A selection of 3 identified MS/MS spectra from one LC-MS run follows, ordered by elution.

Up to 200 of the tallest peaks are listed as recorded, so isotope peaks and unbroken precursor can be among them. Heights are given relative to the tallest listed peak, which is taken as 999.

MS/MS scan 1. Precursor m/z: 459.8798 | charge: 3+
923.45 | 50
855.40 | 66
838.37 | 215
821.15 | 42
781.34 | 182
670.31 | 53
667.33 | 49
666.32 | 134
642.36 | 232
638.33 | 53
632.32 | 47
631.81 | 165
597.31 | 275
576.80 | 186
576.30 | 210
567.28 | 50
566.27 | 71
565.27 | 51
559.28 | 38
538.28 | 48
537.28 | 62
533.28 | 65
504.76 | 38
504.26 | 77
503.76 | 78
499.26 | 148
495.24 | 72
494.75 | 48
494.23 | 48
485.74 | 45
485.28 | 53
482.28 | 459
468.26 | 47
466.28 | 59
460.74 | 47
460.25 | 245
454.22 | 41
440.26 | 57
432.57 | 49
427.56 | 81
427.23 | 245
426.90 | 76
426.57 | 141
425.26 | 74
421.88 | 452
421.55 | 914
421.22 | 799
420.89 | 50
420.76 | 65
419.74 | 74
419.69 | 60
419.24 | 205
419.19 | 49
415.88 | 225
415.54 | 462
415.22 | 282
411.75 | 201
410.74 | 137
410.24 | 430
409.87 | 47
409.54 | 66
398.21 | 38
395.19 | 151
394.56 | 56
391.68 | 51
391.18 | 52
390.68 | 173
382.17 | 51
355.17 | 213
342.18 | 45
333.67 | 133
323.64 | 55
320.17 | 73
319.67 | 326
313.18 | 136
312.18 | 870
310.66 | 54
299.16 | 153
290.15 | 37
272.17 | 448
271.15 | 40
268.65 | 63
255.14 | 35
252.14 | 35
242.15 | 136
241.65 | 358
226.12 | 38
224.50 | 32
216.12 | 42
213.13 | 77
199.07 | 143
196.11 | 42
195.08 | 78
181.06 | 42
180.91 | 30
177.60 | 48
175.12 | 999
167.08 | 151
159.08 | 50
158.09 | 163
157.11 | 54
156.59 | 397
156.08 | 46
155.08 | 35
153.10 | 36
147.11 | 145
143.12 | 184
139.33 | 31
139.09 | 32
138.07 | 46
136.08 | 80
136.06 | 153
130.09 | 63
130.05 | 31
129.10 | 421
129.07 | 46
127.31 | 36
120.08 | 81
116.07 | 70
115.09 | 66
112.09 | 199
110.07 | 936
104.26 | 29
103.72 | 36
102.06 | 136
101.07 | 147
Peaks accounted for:
175.12: y1
312.18: y2
156.59: y2++
425.26: y3
213.13: y3++
482.28: y4
241.65: y4++
597.31: y5
299.16: y5++
485.28: b4
157.11: y1-H2O
158.09: y1-NH3
290.15: y5-H2O++
576.30: y10-H3PO4++
199.07: b2-NH3
355.17: b3-NH3
177.60: b3-H2O++
468.26: b4-NH3
342.18: b6-H3PO4++
855.40: b8-H3PO4
101.07: a1
427.23: p-H3PO4+++
102.06: E immonium
110.07: H immonium
112.09: R-NH3 immonium
242.15: y4++ isotope
313.18: y2 isotope
427.56: p-H3PO4+++ isotope
576.80: y10-H3PO4++ isotope
Leading candidate: QSRLS[Phospho]EDGLHR [confident, 99%]
Order not fixed by the main ion series: Q1-L4, S5-E6

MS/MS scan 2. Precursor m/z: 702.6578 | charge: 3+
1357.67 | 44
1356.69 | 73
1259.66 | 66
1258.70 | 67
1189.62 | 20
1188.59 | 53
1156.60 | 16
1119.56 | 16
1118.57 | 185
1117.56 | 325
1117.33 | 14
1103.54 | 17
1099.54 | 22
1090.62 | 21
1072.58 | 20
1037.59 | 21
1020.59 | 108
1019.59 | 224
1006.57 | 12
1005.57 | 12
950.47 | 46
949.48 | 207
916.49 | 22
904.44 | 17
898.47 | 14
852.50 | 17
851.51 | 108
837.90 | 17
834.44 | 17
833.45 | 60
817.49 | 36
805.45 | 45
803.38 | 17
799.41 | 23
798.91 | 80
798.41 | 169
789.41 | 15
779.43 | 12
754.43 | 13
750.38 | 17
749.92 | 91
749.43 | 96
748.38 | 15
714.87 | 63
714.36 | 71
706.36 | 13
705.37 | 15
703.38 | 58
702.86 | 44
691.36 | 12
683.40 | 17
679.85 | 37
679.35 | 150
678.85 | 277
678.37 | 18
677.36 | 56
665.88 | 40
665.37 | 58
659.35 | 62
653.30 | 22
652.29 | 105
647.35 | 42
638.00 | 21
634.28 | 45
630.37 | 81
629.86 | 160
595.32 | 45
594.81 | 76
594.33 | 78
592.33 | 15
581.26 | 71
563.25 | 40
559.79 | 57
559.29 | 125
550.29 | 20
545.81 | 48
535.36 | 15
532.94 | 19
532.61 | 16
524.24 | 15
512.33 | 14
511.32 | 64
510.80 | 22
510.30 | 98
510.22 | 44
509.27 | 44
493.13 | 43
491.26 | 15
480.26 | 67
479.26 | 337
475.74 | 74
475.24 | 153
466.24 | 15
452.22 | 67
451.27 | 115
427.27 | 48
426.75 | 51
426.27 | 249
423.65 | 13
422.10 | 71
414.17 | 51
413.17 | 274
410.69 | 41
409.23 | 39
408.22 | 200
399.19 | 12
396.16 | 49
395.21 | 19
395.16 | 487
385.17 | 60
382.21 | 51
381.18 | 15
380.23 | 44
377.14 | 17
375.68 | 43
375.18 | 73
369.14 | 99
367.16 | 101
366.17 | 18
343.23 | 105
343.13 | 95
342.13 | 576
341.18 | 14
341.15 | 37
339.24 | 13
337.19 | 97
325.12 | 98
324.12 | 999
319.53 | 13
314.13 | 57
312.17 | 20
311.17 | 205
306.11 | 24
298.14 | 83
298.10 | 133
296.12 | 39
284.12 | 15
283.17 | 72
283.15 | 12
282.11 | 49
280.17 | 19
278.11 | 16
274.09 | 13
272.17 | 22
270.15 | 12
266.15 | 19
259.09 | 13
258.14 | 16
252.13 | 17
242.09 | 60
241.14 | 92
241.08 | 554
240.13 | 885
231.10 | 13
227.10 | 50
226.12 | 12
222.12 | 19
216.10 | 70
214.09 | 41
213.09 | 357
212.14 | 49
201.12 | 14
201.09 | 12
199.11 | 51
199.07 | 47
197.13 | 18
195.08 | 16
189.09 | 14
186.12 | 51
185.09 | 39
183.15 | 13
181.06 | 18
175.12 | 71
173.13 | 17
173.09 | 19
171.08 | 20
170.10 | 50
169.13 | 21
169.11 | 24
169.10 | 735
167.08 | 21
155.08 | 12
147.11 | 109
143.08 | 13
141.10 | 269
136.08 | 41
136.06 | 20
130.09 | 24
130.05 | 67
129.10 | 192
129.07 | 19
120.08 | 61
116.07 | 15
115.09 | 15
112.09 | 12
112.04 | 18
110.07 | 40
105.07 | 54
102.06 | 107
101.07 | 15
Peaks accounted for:
147.11: y1
343.23: y3
524.24: y4
949.48: y8
475.24: y8++
1117.56: y10
559.29: y10++
594.81: y11++
1356.69: y13
678.85: y13++
714.36: y14++
798.41: y16++
129.10: y1-H2O
130.09: y1-NH3
426.27: y4-H3PO4
683.40: y6-H3PO4
851.51: y8-H3PO4
466.24: y8-H2O++
1019.59: y10-H3PO4
510.30: y10-H3PO4++
1090.62: y11-H3PO4
545.81: y11-H3PO4++
629.86: y13-H3PO4++
705.37: y14-H2O++
749.43: y16-H3PO4++
789.41: y16-H2O++
241.08: b2-H3PO4
342.13: b3-H3PO4
422.10: b3-H2O
413.17: b4-H3PO4
493.13: b4-H2O
510.22: b5-H3PO4
581.26: b6-H3PO4
652.29: b7-H3PO4
240.13: int(APA)
252.13: int(TAP-H2O)
266.15: int(PAP)
270.15: int(TAP)
298.14: int(PAE)
311.17: int(APAA)
337.19: int(PAAP)
341.18: int(TAPA)
399.19: int(ETAP)
408.22: int(PAAPA)
479.26: int(PAAPAA)
102.06: E immonium
241.14: int(APA) isotope
242.09: b2-H3PO4 isotope
312.17: int(APAA) isotope
343.13: b3-H3PO4 isotope
409.23: int(PAAPA) isotope
414.17: b4-H3PO4 isotope
475.74: y8++ isotope
480.26: int(PAAPAA) isotope
510.80: y10-H3PO4++ isotope
559.79: y10++ isotope
630.37: y13-H3PO4++ isotope
653.30: b7-H3PO4 isotope
679.35: y13++ isotope
679.85: y13++ 2nd isotope
714.87: y14++ isotope
798.91: y16++ isotope
799.41: y16++ 2nd isotope
950.47: y8 isotope
1118.57: y10 isotope
Leading candidate: [Acetyl]-S[Phospho]ETAPAAPAAPAPAEKT[Phospho]PVK [probable, 95%]
Order not fixed by the main ion series: S1-A4, P5-A6, P8-A9, P11-A12, P13-K16, P18-V19

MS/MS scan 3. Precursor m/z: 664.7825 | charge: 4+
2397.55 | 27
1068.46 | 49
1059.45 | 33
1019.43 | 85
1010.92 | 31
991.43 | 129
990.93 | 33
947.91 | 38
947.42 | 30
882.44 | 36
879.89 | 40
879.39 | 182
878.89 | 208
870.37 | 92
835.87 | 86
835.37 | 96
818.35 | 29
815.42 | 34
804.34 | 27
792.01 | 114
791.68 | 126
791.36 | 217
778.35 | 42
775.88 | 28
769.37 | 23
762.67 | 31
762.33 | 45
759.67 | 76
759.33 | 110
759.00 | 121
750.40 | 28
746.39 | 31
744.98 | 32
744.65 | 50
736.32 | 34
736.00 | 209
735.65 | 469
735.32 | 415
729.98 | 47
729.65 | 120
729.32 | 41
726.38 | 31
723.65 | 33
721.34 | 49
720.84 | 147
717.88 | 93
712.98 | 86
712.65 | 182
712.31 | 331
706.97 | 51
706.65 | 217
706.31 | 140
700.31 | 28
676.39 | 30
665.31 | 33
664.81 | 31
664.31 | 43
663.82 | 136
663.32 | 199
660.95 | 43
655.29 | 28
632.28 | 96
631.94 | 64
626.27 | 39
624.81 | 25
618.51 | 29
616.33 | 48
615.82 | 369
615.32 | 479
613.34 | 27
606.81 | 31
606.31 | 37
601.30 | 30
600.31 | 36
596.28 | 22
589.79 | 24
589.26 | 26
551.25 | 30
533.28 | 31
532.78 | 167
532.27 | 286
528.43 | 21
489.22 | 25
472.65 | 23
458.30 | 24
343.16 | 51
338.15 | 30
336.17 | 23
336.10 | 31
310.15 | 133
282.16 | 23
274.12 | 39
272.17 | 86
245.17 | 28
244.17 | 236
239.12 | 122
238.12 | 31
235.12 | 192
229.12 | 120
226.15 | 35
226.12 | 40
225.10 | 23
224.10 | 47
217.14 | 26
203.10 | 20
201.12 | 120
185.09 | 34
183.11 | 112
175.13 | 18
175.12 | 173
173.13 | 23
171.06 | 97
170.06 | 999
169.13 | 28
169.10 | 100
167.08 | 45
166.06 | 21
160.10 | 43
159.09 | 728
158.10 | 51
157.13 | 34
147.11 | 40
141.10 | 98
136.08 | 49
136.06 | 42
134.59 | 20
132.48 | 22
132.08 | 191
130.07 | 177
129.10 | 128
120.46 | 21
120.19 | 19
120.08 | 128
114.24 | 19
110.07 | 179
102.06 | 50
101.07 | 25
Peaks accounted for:
175.12: y1
272.17: y2
676.39: y5
532.27: y8++
589.79: y9++
720.84: y11++
778.35: y12++
835.37: y13++
878.89: y14++
947.42: y15++
631.94: y15+++
990.93: y16++
660.95: y16+++
1019.43: y17++
712.31: y18+++
746.39: y6-NH3
870.37: y14-NH3++
1010.92: y17-NH3++
1059.45: y18-NH3++
336.10: int(PAS[Phospho])
110.07: H immonium
120.08: F immonium
159.09: W immonium
160.10: W immonium isotope
532.78: y8++ isotope
533.28: y8++ 2nd isotope
632.28: y15+++ isotope
712.65: y18+++ isotope
712.98: y18+++ 2nd isotope
721.34: y11++ isotope
835.87: y13++ isotope
879.39: y14++ isotope
879.89: y14++ 2nd isotope
Leading candidate: WPAS[Phospho]PGSHSNDDFDNWSTFRPR [confident, 98%]
Order not fixed by the main ion series: W1-S4, D12-F13, N15-S17, T18-R20

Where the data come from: Sample: Homo sapiens. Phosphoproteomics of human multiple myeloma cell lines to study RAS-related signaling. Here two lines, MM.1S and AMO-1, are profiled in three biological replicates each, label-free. The sample: health: multiple myeloma; strain: AMO-1; extract: phosphopeptide enrichment (Fe3+-IMAC). Protease used: trypsin. For these measurements the instrument was Q Exactive Plus and fragmentation was done by HCD.